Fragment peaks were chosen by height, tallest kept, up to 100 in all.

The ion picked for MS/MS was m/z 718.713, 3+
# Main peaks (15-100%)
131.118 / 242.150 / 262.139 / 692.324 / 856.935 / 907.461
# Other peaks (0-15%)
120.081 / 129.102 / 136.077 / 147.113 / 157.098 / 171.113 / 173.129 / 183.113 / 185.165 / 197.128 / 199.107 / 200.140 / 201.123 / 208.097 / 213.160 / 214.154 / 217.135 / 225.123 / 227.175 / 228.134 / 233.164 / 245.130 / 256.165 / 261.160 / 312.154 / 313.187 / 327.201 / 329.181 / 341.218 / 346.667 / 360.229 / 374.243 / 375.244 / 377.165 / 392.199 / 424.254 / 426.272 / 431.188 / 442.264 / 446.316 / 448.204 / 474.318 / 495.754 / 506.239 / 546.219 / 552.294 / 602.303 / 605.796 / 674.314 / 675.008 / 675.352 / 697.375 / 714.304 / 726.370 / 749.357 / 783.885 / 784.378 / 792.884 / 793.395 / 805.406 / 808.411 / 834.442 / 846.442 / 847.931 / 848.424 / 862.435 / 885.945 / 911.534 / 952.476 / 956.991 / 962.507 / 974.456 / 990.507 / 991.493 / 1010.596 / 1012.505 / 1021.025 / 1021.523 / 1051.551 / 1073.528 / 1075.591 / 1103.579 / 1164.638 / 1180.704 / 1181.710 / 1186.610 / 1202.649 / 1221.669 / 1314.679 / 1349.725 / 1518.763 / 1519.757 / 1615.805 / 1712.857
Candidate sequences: unidentified
Observed mass: 2153.117 Da

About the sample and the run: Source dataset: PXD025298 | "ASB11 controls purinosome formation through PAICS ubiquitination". The material is from Homo sapiens. The sample: material: kidney cells; treatment: proteasome inhibitor MG132; dose: 1 mM; time: 16 hours; medium: SILAC DMEM with 10% dialyzed fetal bovine serum; extract: K-ε-GG ubiquitin remnant peptide enrichment; method: SILAC (heavy Arg10/Lys6 vs light), Orbitrap Elite; silac mix: ASB11 overexpression (heavy) vs empty vector (light). Proteolytic enzyme: trypsin. Fragmentation by HCD.